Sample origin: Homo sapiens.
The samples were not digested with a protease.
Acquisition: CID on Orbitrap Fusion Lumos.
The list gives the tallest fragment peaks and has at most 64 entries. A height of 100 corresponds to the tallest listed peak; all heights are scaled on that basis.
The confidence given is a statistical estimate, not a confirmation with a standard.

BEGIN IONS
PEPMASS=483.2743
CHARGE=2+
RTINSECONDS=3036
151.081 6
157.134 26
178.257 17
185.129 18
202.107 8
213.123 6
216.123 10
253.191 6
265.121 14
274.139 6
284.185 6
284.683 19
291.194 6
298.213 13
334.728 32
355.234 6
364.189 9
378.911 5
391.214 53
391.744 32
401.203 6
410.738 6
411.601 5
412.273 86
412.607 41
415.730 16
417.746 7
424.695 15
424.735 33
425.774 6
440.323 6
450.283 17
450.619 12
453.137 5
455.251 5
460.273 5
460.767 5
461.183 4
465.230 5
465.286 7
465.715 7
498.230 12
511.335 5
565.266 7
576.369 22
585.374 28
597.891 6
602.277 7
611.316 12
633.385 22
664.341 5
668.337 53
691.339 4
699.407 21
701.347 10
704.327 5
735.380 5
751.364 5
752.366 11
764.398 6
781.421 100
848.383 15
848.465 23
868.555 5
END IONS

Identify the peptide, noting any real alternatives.
AILGIHNEV
Posterior probability: 99%
Other contenders: none

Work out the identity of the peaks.
* 157.134 = a2
* 185.129 = b2
* 298.213 = b3
* 355.234 = b4
* 391.214 = y7(2+)
* 415.730 = b8-H2O(2+)
* 424.735 = b8(2+)
* 498.230 = y4
* 611.316 = y5
* 668.337 = y6
* 764.398 = y7-NH3
* 781.421 = y7
* 848.465 = b8
Further peaks fit a co-eluting peptide: ALDTSNVM[Oxidation]V, 2+, precursor 483.23. Ions: y2 265.121, y3 364.189, b4 401.203, y5 565.266, b6 602.277, b7 701.347, b8 848.383